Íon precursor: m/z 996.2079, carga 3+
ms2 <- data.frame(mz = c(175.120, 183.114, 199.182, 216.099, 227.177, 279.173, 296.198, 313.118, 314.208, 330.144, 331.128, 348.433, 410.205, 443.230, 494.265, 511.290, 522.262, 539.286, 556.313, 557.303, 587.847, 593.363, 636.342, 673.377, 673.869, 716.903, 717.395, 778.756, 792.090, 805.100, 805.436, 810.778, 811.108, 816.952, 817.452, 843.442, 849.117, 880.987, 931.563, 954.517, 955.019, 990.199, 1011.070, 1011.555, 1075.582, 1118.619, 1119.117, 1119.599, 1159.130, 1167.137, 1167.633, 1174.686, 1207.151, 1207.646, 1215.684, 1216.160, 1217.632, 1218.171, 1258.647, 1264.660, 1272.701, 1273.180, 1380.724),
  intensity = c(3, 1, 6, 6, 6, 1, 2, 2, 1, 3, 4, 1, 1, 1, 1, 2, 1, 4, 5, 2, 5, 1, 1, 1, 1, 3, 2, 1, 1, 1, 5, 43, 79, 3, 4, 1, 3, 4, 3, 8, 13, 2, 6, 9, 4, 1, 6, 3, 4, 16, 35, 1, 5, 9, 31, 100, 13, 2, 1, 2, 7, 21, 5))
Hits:
* LLSQNPPSQIFQSLSGN(+0.98)SRPLQPLAHR (65%)
* LLSQNPPSQ(+0.98)IFQSLSGNSRPLQPLAHR (25%)
* LLSQNPPSQIFQ(+0.98)SLSGNSRPLQPLAHR (5%)
Peak annotations, assuming the first: 175.120 -> y1 | 593.363 -> y5 | 931.563 -> y8 | 1174.686 -> y10 | 587.847 -> y10^2 | 673.869 -> y12^2 | 717.395 -> y13^2 | 817.452 -> y15^2 | 955.019 -> y17^2 | 1011.555 -> y18^2 | 1075.582 -> y19^2 | 1119.117 -> y20^2 | 1167.633 -> y21^2 | 1216.160 -> y22^2 | 1273.180 -> y23^2 | 1380.724 -> y25^2 | 227.177 -> b2 | 314.208 -> b3 | 556.313 -> b5 | 1272.701 -> y11-17 | 1159.130 -> y21-17^2 | 1207.151 -> y22-18^2 | 1264.660 -> y23-17^2 | 296.198 -> b3-18 | 539.286 -> b5-17 | 636.342 -> b6-17 | 1207.646 -> b11-18 | 199.182 -> a2 | 990.199 -> precursor-18^3 | 216.099 -> int(SQ) | 330.144 -> int(SQN) | 410.205 -> int(PPSQ) | 443.230 -> int(LSQN)

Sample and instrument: Sample origin: Homo sapiens. The sample was digested using trypsin. Fragment ions were generated by HCD.